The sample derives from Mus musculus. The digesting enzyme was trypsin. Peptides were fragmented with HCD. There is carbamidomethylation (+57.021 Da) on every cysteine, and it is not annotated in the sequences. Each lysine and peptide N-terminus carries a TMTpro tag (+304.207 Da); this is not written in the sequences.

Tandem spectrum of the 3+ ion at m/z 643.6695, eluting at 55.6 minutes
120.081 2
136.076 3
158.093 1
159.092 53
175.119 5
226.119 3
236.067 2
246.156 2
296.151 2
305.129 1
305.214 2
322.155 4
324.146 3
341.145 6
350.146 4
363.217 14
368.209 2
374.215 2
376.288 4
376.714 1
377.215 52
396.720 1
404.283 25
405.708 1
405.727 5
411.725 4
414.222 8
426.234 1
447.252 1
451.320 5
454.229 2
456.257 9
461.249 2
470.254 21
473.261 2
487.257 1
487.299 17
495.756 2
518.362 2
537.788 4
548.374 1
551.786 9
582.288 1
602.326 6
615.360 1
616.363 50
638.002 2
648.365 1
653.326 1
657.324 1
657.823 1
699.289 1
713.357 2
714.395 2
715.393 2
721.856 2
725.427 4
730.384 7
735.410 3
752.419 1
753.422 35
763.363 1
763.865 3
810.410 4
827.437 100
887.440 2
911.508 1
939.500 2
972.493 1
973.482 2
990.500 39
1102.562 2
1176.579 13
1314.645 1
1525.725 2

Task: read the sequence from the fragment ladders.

Since the precursor at m/z 643.6695 has charge 3+, its neutral mass is 1927.987 Da.

y series, C-terminal end first, starting from the mass of water plus a proton (19.018):
y1 175.119: +156.101 = R
y2 246.156: +71.037 = A
y3 374.215: +128.059 = Q
y4 487.299: +113.084 = L/I
y5 602.326: +115.027 = D
y6 730.384: +128.058 = Q
y7 827.437: +97.053 = P
y8 990.500: +163.063 = Y
y9 1176.579: +186.079 = W
y(n) 1525.725: +349.146 = maybe W + Y; order not shown
Step from the final y ion to the whole peptide (MH+): 403.27 = V with the terminal +304.21

From a start of one proton (1.007), the b ions read from the N-terminal end:
b1 404.283: +403.276 = V with the terminal +304.21
b3 616.363: +212.080 = maybe D + P; order not shown
b4 753.422: +137.059 = H
b5 939.500: +186.078 = W
b6 1102.562: +163.062 = Y

Putting the steps together: V[212.080]HWYPQDLQAR. This is not a full sequence. Read L as L or I.

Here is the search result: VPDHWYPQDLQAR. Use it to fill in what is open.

PD weighs 212.080, for the gap of 212.080.
The whole peptide comes to 1927.987 Da, against 1927.987 measured.

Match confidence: 99%
Fragment matches:
136.076 Imm-Y
158.093 y1-NH3
159.092 Imm-W
175.119 y1
226.119 internal-PQ
246.156 y2
296.151 internal-HW-CO
305.214 intact tag
324.146 internal-HW
341.145 internal-PQD
350.146 internal-PDH
368.209 b4-H2O²⁺
374.215 y3
376.288 a1
377.215 b4²⁺
404.283 b1
405.708 y7-NH3²⁺
414.222 y7²⁺
454.229 internal-PQDL
461.249 b5-H2O²⁺
470.254 b5²⁺
487.299 y4
495.756 y8²⁺
551.786 b6²⁺
582.288 internal-PQDLQ
602.326 y5
616.363 b3
653.326 internal-PQDLQA
657.324 y10²⁺
657.823 y10²⁺+i
699.289 internal-PDHWY
713.357 y6-NH3
721.856 b9²⁺
725.427 a4
730.384 y6
735.410 b4-H2O
753.422 b4
763.363 y12²⁺
810.410 y7-NH3
827.437 y7
911.508 a5
939.500 b5
972.493 y8-H2O
973.482 y8-NH3
990.500 y8
1102.562 b6
1176.579 y9
1525.725 y12